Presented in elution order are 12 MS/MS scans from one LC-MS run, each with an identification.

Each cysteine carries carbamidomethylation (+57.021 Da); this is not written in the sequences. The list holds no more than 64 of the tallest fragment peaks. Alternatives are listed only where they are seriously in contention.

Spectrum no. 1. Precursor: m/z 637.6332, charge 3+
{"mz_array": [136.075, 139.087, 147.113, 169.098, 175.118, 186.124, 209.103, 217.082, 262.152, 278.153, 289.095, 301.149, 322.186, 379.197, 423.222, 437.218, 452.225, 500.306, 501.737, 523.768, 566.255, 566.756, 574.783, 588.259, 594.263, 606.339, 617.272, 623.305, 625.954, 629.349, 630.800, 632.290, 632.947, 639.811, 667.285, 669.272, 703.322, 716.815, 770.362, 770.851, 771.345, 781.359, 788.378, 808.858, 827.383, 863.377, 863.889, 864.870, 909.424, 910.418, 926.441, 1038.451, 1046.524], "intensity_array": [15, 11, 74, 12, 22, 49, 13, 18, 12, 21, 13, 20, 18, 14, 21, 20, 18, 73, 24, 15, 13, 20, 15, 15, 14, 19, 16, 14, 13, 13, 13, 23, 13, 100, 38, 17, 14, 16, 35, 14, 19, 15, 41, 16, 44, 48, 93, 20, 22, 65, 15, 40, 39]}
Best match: GKDAHLNHEELCQTMK (very high, 99%)
Matched intensity: 36%
Labelled peaks: 147.113 = y1; 278.153 = y2; 379.197 = y3; 667.285 = y5; 909.424 = y7; 1038.451 = y8; 588.259 = y9²⁺; 770.362 = y12²⁺; 863.377 = y14²⁺; 186.124 = b2; 301.149 = b3; 437.218 = b8²⁺; 501.737 = b9²⁺; 566.255 = b10²⁺; 169.098 = b2-NH3; 808.858 = b14-NH3²⁺; 322.186 = internal-AHL; 452.225 = internal-KDAH

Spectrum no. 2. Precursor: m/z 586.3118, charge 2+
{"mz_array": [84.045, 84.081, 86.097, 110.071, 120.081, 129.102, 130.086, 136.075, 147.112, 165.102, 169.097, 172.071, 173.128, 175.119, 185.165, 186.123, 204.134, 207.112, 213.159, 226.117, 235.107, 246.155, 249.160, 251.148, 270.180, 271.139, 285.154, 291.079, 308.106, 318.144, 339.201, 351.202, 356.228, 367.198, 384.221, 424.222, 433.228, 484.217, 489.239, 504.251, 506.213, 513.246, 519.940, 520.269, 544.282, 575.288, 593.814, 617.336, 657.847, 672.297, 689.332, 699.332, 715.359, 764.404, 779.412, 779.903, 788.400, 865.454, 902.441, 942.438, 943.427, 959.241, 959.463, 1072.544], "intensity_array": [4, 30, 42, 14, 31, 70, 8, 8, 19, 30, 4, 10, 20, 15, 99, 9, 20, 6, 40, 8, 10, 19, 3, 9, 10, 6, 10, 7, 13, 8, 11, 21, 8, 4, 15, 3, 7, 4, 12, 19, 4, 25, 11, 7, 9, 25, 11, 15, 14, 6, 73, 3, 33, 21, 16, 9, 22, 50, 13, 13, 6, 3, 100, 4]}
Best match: VLGNVNANNTR (very high, 99%)
Matched intensity: 46%
Labelled peaks: 175.119 = y1; 504.251 = y4; 575.288 = y5; 689.332 = y6; 788.400 = y7; 902.441 = y8; 959.463 = y9; 1072.544 = y10; 213.159 = b2; 270.180 = b3; 384.221 = b4; 942.438 = y9-NH3; 367.198 = b4-NH3; 764.404 = b8-H2O; 185.165 = a2; 356.228 = a4; 172.071 = internal-GN; 271.139 = internal-GNV; 285.154 = internal-LGN; 86.097 = L/I immonium

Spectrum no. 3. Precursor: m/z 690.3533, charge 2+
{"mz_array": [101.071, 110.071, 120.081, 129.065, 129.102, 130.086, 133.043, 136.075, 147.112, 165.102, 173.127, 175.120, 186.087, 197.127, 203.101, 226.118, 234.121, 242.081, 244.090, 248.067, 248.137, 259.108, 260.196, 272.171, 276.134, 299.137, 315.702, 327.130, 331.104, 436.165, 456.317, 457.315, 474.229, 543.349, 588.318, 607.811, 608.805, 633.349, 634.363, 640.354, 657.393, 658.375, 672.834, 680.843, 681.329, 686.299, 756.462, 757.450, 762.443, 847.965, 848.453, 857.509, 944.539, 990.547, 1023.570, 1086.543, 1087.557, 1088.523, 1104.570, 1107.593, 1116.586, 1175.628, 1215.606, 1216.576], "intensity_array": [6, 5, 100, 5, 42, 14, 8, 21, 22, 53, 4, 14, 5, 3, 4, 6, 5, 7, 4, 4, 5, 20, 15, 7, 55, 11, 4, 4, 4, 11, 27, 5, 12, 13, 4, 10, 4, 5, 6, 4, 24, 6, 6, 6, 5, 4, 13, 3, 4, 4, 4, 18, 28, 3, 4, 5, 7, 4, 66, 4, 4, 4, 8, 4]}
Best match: FQCSTVNSPVLK (very high, 99%)
Matched intensity: 64%
Labelled peaks: 147.112 = y1; 260.196 = y2; 456.317 = y4; 543.349 = y5; 657.393 = y6; 756.462 = y7; 857.509 = y8; 944.539 = y9; 1104.570 = y10; 276.134 = b2; 436.165 = b3; 129.102 = y1-H2O; 130.086 = y1-NH3; 607.811 = y11-H2O²⁺; 259.108 = b2-NH3; 1216.576 = b11-NH3; 248.137 = a2; 197.127 = internal-PV; 248.067 = internal-CS; 101.071 = Q immonium; 120.081 = F immonium; 133.043 = C(cam) immonium

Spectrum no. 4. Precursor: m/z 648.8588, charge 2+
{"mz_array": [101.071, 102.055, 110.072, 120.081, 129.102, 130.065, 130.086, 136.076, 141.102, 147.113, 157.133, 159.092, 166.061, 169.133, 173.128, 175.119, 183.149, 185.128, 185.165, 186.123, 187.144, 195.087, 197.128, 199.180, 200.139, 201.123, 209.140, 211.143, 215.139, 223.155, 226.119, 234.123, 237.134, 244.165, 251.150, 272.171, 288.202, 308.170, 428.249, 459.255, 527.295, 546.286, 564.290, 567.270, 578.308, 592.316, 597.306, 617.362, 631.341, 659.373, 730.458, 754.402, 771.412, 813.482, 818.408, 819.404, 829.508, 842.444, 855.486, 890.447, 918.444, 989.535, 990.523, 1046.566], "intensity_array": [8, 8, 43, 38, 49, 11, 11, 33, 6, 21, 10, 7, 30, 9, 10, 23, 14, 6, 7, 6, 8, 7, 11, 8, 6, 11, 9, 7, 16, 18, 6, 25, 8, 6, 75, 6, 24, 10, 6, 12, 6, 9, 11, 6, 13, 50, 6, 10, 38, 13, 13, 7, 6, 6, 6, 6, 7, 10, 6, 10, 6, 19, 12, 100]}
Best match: LHGCVLTLVER (very high, 99%)
Matched intensity: 38%
Labelled peaks: 175.119 = y1; 617.362 = y5; 730.458 = y6; 829.508 = y7; 989.535 = y8; 1046.566 = y9; 592.316 = y10²⁺; 251.150 = b2; 308.170 = b3; 567.270 = b5; 223.155 = a2; 102.055 = E immonium; 110.072 = H immonium
Apparently also in the isolation window: VNAGHVPGADLGPVISPQSK [z=3] - 147.113 = y1; 459.255 = y4; 546.286 = y5; 659.373 = y6; 918.444 = b10

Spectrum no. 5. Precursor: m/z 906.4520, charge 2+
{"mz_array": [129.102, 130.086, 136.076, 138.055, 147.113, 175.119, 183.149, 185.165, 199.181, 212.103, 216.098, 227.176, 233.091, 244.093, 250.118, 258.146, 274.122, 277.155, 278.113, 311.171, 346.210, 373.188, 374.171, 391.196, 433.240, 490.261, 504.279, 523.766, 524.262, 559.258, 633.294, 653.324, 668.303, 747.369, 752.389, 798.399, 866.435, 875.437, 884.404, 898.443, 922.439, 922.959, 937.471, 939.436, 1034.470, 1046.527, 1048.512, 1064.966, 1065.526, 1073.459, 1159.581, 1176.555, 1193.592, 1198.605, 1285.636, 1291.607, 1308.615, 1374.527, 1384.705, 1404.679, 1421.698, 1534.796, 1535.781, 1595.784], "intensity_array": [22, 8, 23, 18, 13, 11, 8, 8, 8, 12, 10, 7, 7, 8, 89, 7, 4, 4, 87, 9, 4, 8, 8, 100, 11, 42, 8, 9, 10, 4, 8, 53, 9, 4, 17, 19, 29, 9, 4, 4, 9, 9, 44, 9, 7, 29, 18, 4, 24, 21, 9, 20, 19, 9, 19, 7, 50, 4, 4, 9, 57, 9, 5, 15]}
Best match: NYILDQQANVYGSAQK (very high, 99%)
Matched intensity: 74%
Labelled peaks: 147.113 = y1; 346.210 = y3; 433.240 = y4; 490.261 = y5; 653.324 = y6; 752.389 = y7; 866.435 = y8; 937.471 = y9; 1065.526 = y10; 1193.592 = y11; 1308.615 = y12; 1421.698 = y13; 1534.796 = y14; 278.113 = b2; 391.196 = b3; 504.279 = b4; 747.369 = b6; 1159.581 = b10; 129.102 = y1-H2O; 130.086 = y1-NH3; 258.146 = y2-NH3; 1048.512 = y10-NH3; 524.262 = y10-H2O²⁺; 1176.555 = y11-NH3; 1404.679 = y13-NH3; 373.188 = b3-H2O; 374.171 = b3-NH3; 250.118 = a2; 199.181 = internal-IL-CO; 216.098 = internal-GSA; 227.176 = internal-IL; 244.093 = internal-DQ; 277.155 = internal-YI; 136.076 = Y immonium

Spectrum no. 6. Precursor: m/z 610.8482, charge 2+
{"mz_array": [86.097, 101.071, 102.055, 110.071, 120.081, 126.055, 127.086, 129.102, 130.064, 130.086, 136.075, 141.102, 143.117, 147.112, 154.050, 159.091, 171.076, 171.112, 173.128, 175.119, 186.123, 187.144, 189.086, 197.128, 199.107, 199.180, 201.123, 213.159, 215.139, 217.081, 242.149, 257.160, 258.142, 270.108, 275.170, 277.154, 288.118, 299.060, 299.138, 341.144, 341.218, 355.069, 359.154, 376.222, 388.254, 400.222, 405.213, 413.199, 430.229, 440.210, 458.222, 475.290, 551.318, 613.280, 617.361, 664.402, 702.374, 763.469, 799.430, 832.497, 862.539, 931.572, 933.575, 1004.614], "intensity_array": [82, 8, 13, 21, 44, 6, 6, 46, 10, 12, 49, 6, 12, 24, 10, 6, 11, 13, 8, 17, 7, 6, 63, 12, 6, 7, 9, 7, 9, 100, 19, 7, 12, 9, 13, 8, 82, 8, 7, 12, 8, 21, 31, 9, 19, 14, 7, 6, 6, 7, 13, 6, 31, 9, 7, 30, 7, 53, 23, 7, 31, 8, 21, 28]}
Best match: SEAAVVIYLQK (very high, 99%)
Matched intensity: 72%
Labelled peaks: 147.112 = y1; 275.170 = y2; 388.254 = y3; 551.318 = y4; 664.402 = y5; 763.469 = y6; 862.539 = y7; 933.575 = y8; 1004.614 = y9; 217.081 = b2; 288.118 = b3; 359.154 = b4; 458.222 = b5; 129.102 = y1-H2O; 130.086 = y1-NH3; 257.160 = y2-H2O; 258.142 = y2-NH3; 270.108 = b3-H2O; 341.144 = b4-H2O; 440.210 = b5-H2O; 189.086 = a2; 430.229 = a5; 213.159 = internal-VI; 242.149 = internal-LQ; 277.154 = internal-IY; 341.218 = internal-AAVV; 376.222 = internal-VIY; 405.213 = internal-YLQ; 475.290 = internal-VVIY; 86.097 = L/I immonium; 101.071 = Q immonium; 102.055 = E immonium; 136.075 = Y immonium
Apparently also in the isolation window: VAIIQHGLVVPTSEPIR [z=3] - 171.112 = b2; 175.119 = y1; 702.374 = y6; 799.430 = y7; 832.497 = b8; 931.572 = b9

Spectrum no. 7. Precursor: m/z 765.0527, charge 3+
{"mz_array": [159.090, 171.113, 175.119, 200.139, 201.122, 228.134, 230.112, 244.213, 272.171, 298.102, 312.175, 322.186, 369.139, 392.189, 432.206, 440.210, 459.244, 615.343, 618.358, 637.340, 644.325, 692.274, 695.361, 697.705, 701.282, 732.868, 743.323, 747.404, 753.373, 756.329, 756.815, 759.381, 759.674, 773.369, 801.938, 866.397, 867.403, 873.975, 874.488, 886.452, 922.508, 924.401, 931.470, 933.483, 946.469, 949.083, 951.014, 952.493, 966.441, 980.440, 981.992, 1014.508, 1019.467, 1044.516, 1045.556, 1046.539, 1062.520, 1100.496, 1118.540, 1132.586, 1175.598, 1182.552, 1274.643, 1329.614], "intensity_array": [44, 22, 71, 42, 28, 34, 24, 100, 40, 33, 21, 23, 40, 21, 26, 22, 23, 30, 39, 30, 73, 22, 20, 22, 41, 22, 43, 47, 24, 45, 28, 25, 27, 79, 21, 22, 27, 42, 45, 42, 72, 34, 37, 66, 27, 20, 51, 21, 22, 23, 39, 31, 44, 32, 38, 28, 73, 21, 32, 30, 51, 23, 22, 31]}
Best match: SDKTSQAATEVIEWESKVER (high, 90%)
Matched intensity: 27%
Labelled peaks: 175.119 = y1; 618.358 = y5; 747.404 = y6; 933.483 = y7; 1062.520 = y8; 1175.598 = y9; 931.470 = y16²⁺; 981.992 = y17²⁺; 432.206 = b4; 1019.467 = b10; 1118.540 = b11; 1044.516 = y8-H2O; 759.381 = p-NH3³⁺; 159.090 = W immonium

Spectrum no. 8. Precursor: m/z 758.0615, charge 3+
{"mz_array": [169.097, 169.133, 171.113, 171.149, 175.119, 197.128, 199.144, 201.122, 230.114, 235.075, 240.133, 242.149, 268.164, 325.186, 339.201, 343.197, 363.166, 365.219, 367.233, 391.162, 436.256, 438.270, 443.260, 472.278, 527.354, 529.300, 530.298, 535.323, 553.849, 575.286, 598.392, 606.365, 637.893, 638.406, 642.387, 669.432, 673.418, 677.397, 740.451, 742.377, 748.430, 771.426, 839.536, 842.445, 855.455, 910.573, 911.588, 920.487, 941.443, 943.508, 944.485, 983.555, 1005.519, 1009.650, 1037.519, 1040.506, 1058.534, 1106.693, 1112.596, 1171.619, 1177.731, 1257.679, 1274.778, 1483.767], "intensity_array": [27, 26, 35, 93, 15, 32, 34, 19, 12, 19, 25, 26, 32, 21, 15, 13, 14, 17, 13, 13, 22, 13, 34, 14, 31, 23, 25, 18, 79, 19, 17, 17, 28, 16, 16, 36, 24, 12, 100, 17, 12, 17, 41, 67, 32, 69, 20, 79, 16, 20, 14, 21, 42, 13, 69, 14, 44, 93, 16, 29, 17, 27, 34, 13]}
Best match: VVSM(+15.99)GVTVEELEKDPLSPAGAK (high, 90%)
Matched intensity: 32%
Labelled peaks: 443.260 = y5; 530.298 = y6; 855.455 = y9; 983.555 = y10; 1112.596 = y11; 1483.767 = y14; 742.377 = y14²⁺; 842.445 = y16²⁺; 920.487 = y18²⁺; 1037.519 = y20²⁺; 199.144 = b2; 201.122 = y2-NH3; 1005.519 = y20-CH4SO²⁺; 268.164 = b3-H2O; 171.149 = a2; 391.162 = internal-VSM(+15.99)G
Apparently also in the isolation window: AVAPAPVAVAAAPAIVK [z=2] - 171.113 = b2; 242.149 = b3; 339.201 = b4; 527.354 = y5; 598.392 = y6; 669.432 = y7; 677.397 = b8; 839.536 = y9; 910.573 = y10; 1106.693 = y12; 1177.731 = y13; 1274.778 = y14

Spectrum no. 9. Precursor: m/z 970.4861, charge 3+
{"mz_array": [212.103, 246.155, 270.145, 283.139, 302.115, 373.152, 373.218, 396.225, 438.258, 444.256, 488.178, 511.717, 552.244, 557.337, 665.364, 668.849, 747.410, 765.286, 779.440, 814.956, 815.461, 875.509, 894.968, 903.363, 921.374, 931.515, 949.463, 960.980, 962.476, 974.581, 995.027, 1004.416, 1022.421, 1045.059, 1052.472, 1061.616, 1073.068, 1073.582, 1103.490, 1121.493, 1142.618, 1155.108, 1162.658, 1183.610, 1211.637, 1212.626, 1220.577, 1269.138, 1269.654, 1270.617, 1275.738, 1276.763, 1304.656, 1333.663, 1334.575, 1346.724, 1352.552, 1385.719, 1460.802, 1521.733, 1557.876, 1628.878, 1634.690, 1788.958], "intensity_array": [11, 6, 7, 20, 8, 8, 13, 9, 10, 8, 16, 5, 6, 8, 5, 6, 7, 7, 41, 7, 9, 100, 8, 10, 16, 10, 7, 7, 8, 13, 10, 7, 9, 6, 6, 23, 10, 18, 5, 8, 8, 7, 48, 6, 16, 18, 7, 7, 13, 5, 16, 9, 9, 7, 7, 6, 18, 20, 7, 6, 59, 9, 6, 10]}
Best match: GPM(+15.99)ADGGYGVTVCAPGGAITSVPNFTLRK (very high, 98%)
Matched intensity: 68%
Labelled peaks: 875.509 = y7; 438.258 = y7²⁺; 974.581 = y8; 1061.616 = y9; 1162.658 = y10; 1275.738 = y11; 1460.802 = y14; 1557.876 = y15; 779.440 = y15²⁺; 814.956 = y16²⁺; 1788.958 = y17; 894.968 = y17²⁺; 995.027 = y19²⁺; 1073.068 = y21²⁺; 1211.637 = y24²⁺; 1269.138 = y25²⁺; 1304.656 = y26²⁺; 302.115 = b3; 373.152 = b4; 488.178 = b5; 765.286 = b8; 921.374 = b10; 1022.421 = b11; 1121.493 = b12; 1352.552 = b14; 1634.690 = b18; 903.363 = b10-H2O; 1004.416 = b11-H2O; 1103.490 = b12-H2O; 212.103 = internal-PN; 283.139 = internal-APGG; 396.225 = internal-PGGAI; 815.461 = y16²⁺ M+1

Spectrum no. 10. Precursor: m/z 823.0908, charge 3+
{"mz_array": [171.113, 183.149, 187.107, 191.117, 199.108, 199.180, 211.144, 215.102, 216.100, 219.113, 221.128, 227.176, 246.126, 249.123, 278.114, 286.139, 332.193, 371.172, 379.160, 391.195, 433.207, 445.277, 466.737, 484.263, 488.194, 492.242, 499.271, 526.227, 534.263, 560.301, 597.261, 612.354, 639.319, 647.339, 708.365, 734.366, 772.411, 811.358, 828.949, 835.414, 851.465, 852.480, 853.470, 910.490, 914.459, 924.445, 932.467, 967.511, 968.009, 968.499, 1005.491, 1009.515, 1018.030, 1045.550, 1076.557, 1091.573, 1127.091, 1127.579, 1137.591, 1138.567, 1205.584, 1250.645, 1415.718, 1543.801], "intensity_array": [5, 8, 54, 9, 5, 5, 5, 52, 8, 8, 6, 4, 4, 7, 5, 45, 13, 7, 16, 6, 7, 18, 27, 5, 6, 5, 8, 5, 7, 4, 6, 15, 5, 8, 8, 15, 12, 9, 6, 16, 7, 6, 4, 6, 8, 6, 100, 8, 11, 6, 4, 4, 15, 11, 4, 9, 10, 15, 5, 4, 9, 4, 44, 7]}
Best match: DVAFTNYIKPICLPTSSDIGQK (very high, 99%)
Matched intensity: 85%
Labelled peaks: 332.193 = y3; 445.277 = y4; 560.301 = y5; 647.339 = y6; 734.366 = y7; 835.414 = y8; 932.467 = y9; 466.737 = y9²⁺; 1045.550 = y10; 1205.584 = y11; 1415.718 = y13; 708.365 = y13²⁺; 1543.801 = y14; 772.411 = y14²⁺; 828.949 = y15²⁺; 910.490 = y16²⁺; 967.511 = y17²⁺; 1018.030 = y18²⁺; 1091.573 = y19²⁺; 1127.091 = y20²⁺; 215.102 = b2; 286.139 = b3; 433.207 = b4; 811.358 = b7; 924.445 = b8; 914.459 = y9-H2O; 1009.515 = y18-NH3²⁺; 187.107 = a2; 171.113 = internal-VA; 183.149 = internal-PI-CO; 191.117 = internal-AF-CO; 199.108 = internal-PT; 211.144 = internal-PI; 216.100 = internal-TN; 219.113 = internal-AF; 221.128 = internal-FT-CO; 249.123 = internal-FT; 278.114 = internal-NY; 371.172 = internal-PIC; 379.160 = internal-TNY; 391.195 = internal-NYI; 492.242 = internal-TNYI; 499.271 = internal-KPIC; 526.227 = internal-FTNY; 968.009 = y17²⁺ M+1

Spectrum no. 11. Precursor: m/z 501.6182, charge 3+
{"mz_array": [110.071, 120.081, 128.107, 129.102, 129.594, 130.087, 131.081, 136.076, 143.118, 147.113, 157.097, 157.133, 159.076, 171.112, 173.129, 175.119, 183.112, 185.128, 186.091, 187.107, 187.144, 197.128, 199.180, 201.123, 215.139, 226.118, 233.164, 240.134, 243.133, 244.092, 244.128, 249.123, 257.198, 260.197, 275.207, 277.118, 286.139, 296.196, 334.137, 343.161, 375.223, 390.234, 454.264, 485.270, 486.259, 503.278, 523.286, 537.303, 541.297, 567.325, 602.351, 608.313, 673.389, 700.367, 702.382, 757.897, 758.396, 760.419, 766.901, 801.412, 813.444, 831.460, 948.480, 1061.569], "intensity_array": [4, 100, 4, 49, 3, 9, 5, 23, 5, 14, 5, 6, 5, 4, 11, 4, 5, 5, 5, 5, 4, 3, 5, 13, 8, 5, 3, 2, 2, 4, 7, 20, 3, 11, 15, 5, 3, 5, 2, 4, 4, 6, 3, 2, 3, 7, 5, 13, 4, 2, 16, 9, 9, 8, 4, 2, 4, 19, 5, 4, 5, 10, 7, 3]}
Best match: VTLASSLASAVQDIK (very high, 99%)
Matched intensity: 38%
Labelled peaks: 147.113 = y1; 260.197 = y2; 375.223 = y3; 503.278 = y4; 602.351 = y5; 673.389 = y6; 760.419 = y7; 831.460 = y8; 702.382 = y14²⁺; 201.123 = b2; 129.102 = y1-H2O; 130.087 = y1-NH3; 485.270 = y4-H2O; 486.259 = y4-NH3; 813.444 = y8-H2O; 183.112 = b2-H2O; 296.196 = b3-H2O; 454.264 = b5-H2O; 541.297 = b6-H2O; 173.129 = a2; 343.161 = internal-VQD

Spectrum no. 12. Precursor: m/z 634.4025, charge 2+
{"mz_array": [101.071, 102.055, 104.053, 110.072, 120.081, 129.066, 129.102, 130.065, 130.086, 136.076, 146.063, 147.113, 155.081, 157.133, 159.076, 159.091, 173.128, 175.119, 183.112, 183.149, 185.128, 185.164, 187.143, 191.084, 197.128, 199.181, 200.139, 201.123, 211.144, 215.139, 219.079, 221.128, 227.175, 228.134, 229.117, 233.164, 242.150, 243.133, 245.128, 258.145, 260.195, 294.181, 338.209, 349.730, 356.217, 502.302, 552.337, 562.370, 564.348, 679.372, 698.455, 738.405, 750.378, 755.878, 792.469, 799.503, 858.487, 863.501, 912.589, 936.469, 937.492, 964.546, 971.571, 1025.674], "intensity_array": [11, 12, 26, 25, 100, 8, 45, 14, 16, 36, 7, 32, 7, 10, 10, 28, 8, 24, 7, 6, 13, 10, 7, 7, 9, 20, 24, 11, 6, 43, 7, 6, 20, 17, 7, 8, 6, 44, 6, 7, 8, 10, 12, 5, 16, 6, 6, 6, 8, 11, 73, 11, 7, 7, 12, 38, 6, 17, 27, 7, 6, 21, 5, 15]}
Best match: ELLLTPILISR (very high, 99%)
Matched intensity: 30%
Labelled peaks: 175.119 = y1; 698.455 = y6; 349.730 = y6²⁺; 799.503 = y7; 912.589 = y8; 1025.674 = y9; 243.133 = b2; 356.217 = b3; 338.209 = b3-H2O; 552.337 = b5-H2O; 102.055 = a1; 215.139 = a2

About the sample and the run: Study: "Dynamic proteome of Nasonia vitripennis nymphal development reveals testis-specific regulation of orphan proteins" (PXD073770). The sample is from Nasonia vitripennis. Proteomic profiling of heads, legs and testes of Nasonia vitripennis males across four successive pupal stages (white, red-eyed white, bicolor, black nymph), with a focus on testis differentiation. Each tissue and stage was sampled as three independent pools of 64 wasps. The protease here was trypsin. MS used: Q Exactive HF.